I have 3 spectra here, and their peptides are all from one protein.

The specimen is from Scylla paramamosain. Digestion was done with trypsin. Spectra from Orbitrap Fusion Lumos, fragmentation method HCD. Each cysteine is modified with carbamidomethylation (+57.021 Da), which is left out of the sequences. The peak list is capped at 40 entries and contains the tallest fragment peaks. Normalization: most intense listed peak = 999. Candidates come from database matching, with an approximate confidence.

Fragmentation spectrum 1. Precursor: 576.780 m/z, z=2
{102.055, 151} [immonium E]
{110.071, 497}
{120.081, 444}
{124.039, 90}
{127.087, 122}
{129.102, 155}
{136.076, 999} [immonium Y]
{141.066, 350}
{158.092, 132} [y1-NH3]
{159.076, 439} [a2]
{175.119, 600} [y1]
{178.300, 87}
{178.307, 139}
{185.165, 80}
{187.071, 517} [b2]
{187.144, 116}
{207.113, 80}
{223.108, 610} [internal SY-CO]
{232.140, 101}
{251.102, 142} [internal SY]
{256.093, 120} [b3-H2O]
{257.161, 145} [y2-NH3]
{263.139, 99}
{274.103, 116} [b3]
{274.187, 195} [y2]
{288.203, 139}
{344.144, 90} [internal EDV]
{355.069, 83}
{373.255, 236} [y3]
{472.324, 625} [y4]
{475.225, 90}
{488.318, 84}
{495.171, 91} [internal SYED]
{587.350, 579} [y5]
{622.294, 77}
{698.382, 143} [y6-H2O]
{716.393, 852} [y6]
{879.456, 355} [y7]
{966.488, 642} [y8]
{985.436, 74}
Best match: GESYEDVVVR (prob. 0.99)

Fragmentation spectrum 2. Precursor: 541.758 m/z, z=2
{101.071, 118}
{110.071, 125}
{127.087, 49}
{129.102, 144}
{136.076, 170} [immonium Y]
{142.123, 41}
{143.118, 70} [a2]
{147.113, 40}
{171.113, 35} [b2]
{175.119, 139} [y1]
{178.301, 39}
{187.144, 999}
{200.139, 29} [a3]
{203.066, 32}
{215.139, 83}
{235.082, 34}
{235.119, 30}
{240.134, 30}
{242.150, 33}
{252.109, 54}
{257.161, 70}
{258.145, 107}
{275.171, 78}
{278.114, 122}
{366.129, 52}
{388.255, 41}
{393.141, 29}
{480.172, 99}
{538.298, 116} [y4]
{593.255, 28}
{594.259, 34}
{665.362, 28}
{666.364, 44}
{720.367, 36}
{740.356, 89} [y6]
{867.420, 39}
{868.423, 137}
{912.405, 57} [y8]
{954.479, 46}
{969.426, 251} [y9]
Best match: IGGDSDLSYR (prob. 0.99)

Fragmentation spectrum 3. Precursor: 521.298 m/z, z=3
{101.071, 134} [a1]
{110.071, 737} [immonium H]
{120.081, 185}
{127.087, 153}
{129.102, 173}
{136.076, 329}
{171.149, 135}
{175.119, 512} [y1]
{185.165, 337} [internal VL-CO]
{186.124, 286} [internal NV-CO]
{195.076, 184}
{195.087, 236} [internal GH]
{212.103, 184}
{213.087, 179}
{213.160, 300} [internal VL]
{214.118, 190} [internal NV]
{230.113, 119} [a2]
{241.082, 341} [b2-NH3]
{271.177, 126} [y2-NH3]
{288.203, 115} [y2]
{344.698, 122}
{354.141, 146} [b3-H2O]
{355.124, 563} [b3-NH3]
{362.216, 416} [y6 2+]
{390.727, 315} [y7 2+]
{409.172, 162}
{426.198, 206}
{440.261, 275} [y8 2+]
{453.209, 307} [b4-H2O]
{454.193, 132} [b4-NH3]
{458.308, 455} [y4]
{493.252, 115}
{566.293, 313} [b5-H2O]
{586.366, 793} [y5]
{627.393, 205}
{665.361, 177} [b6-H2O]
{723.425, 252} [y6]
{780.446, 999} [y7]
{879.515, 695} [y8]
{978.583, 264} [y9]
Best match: QENVLVVGHQAVLR (prob. 0.99)

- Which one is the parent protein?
  6-phosphofructo-2-kinase domain-containing protein (O3P69_005362, A0AAW0UBQ6).

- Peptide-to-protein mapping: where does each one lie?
  IGGDSDLSYR (121-130), GESYEDVVVR (216-225), QENVLVVGHQAVLR (236-249).

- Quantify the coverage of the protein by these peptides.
  The peptides cover 34 of the 322 residues, i.e. 11%.